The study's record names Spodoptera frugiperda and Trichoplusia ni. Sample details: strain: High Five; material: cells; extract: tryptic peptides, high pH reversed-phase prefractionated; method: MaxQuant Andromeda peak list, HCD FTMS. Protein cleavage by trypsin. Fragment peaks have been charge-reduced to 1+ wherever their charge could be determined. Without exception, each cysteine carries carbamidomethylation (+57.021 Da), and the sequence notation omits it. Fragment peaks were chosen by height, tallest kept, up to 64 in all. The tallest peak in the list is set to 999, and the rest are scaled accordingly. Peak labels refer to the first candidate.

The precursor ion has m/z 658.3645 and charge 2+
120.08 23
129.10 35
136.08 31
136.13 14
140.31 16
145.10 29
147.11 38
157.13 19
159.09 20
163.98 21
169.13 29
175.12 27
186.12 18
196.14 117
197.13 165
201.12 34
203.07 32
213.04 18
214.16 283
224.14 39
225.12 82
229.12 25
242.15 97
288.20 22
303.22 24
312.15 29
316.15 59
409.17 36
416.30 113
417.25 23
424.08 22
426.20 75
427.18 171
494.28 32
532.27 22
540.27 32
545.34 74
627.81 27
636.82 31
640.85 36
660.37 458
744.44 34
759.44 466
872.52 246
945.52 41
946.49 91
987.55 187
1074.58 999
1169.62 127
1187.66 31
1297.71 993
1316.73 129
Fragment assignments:
- 147.11: y(1)+ +K
- 303.22: y(2)+ +R
- 416.30: y(3)+ +I
- 545.34: y(4)+ +E
- 660.37: y(5)+ +D
- 759.44: y(6)+ +V
- 872.52: y(7)+ +L
- 987.55: y(8)+ +D
- 494.28: y(8)++
- 1074.58: y(9)+ +S
- 1187.66: y(10)+ +L
- 242.15: b(2)+ +QL
- 1169.62: b(10)+
- 129.10: y(1)-H2O+
- 224.14: b(2)-H2O+
- 225.12: b(2)-NH3+
- 312.15: b(3)-NH3+
- 426.20: b(4)-H2O+
- 427.18: b(4)-NH3+
- 540.27: b(5)-NH3+
- 214.16: a(2)+
- 201.12: int(LS)
- 203.07: int(SD)
- 229.12: int(DL)
- 316.15: int(LSD)
Assignment: QLSDLVDEIRK
ID confidence: confident
Runners-up: none found
Mods: none
Calculated monoisotopic mass: 1314.7143 Da
Matched intensity: 65%
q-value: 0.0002
Neutral mass: 1314.714 Da
Order not shown by the fragments: none